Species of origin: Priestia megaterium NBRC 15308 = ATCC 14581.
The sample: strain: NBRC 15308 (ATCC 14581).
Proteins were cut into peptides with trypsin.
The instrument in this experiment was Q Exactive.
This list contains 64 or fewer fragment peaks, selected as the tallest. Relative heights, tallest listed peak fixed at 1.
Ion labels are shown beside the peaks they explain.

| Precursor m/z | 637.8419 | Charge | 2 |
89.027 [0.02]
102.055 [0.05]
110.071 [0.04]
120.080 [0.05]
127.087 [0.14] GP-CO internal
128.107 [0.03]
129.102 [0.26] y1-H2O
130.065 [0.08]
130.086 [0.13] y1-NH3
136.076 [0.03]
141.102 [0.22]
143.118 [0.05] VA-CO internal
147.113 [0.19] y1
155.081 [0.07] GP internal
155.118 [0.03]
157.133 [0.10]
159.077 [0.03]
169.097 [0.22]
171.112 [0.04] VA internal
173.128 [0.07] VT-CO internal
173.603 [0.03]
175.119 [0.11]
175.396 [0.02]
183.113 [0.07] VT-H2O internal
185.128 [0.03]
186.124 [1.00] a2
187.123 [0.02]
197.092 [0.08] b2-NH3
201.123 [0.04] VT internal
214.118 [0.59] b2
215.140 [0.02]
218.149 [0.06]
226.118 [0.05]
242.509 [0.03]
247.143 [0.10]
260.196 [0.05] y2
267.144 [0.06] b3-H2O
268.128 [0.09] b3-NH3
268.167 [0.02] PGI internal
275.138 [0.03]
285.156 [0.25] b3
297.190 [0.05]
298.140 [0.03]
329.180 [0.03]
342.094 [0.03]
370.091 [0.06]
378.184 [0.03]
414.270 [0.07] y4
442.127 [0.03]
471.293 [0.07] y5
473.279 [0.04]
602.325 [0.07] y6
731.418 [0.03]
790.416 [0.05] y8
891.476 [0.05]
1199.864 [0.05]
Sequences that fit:
- NVAVTSTMGPGIK (99%)
Mods: none | Chemical formula: C54H95N15O18S | Precursor error: -0.6 ppm | Share of listed intensity explained: 66% | Bond coverage: 8 of 12 | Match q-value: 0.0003 | Observed mass: 1273.669 Da